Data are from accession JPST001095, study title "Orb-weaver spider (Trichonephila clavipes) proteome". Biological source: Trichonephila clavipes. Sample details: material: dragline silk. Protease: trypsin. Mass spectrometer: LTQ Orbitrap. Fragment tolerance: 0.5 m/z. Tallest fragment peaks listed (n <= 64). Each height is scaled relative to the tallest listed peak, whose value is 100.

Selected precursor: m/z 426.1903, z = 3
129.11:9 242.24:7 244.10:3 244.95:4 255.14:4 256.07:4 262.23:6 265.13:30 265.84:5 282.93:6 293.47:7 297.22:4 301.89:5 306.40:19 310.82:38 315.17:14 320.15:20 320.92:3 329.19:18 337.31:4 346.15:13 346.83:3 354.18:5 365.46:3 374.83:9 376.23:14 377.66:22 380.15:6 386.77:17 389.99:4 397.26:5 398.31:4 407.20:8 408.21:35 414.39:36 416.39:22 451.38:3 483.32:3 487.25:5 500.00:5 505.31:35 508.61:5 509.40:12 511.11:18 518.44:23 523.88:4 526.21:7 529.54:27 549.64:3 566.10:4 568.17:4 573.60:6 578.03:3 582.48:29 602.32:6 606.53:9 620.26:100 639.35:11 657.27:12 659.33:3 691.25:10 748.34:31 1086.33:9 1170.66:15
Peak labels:
| m/z | ion |
|---|---|
| 262.23 | y2 |
| 376.23 | y3 |
| 505.31 | y4 |
| 620.26 | y5 |
| 310.82 | y5^2 |
| 691.25 | y6 |
| 346.15 | y6^2 |
| 748.34 | y7 |
| 374.83 | y7^2 |
| 518.44 | y10^2 |
| 582.48 | y11^2 |
| 242.24 | b2 |
| 414.39 | b4 |
| 529.54 | b5 |
| 265.13 | b5^2 |
| 657.27 | b7 |
| 386.77 | b8^2 |
| 451.38 | b9^2 |
| 566.10 | b11^2 |
| 129.11 | y1-H2O |
| 487.25 | y4-H2O |
| 602.32 | y5-H2O |
| 509.40 | y10-H2O^2 |
| 397.26 | b4-NH3 |
| 639.35 | b7-H2O |
| 320.15 | b7-H2O^2 |
| 377.66 | b8-H2O^2 |
| 329.19 | b7^2 or a3 |
Call: LKDGN[Deamidated]GADENDK [strong]
Modified residues: deamidation on N5; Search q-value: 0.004; From protein: Uncharacterized protein (TNCV_844411, A0A8X7BLG6); Position in protein: 605-616; Residues whose order the peaks leave open: D3-G4